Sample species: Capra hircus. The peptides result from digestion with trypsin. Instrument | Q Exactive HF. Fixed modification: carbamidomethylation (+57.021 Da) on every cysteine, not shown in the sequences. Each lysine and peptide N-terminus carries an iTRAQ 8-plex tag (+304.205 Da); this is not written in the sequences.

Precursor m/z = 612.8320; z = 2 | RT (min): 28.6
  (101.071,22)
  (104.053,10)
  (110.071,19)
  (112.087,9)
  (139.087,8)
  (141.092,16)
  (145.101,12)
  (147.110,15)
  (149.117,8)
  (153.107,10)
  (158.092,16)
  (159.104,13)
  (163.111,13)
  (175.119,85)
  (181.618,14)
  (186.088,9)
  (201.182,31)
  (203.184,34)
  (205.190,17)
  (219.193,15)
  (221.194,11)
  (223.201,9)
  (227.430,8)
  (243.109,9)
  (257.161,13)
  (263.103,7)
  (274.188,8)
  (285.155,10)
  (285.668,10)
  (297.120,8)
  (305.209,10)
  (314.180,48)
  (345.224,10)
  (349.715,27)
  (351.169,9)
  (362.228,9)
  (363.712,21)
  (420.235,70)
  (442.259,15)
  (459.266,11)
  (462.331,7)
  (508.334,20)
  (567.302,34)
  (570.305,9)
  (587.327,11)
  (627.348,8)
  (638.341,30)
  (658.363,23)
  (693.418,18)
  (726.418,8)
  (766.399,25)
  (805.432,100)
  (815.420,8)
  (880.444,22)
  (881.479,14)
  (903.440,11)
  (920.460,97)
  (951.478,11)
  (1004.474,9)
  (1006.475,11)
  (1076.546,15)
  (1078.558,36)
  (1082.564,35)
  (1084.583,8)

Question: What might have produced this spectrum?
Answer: DFAQNAVR
Confidence: almost certain

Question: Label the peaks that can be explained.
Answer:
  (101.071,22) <Imm-Q>
  (104.053,10) <n/a>
  (110.071,19) <n/a>
  (112.087,9) <Imm-R-NH3>
  (139.087,8) <n/a>
  (141.092,16) <n/a>
  (145.101,12) <n/a>
  (147.110,15) <n/a>
  (149.117,8) <n/a>
  (153.107,10) <n/a>
  (158.092,16) <y1-NH3>
  (159.104,13) <n/a>
  (163.111,13) <n/a>
  (175.119,85) <y1>
  (181.618,14) <n/a>
  (186.088,9) <n/a>
  (201.182,31) <n/a>
  (203.184,34) <n/a>
  (205.190,17) <n/a>
  (219.193,15) <n/a>
  (221.194,11) <n/a>
  (223.201,9) <n/a>
  (227.430,8) <n/a>
  (243.109,9) <n/a>
  (257.161,13) <y2-NH3>
  (263.103,7) <n/a>
  (274.188,8) <y2>
  (285.155,10) <internal-NAV>
  (285.668,10) <n/a>
  (297.120,8) <n/a>
  (305.209,10) <tag ion>
  (314.180,48) <n/a>
  (345.224,10) <y3>
  (349.715,27) <n/a>
  (351.169,9) <n/a>
  (362.228,9) <n/a>
  (363.712,21) <n/a>
  (420.235,70) <b1>
  (442.259,15) <n/a>
  (459.266,11) <y4>
  (462.331,7) <n/a>
  (508.334,20) <n/a>
  (567.302,34) <b2>
  (570.305,9) <y5-NH3>
  (587.327,11) <y5>
  (627.348,8) <n/a>
  (638.341,30) <b3>
  (658.363,23) <y6>
  (693.418,18) <n/a>
  (726.418,8) <n/a>
  (766.399,25) <b4>
  (805.432,100) <y7>
  (815.420,8) <n/a>
  (880.444,22) <b5>
  (881.479,14) <n/a>
  (903.440,11) <n/a>
  (920.460,97) <n/a>
  (951.478,11) <b6>
  (1004.474,9) <n/a>
  (1006.475,11) <n/a>
  (1076.546,15) <n/a>
  (1078.558,36) <n/a>
  (1082.564,35) <n/a>
  (1084.583,8) <n/a>

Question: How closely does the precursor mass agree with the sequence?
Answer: The theoretical m/z is 612.8355, which gives an error of -5.8 ppm.

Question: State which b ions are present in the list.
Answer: b1, b2, b3, b4, b5 and b6.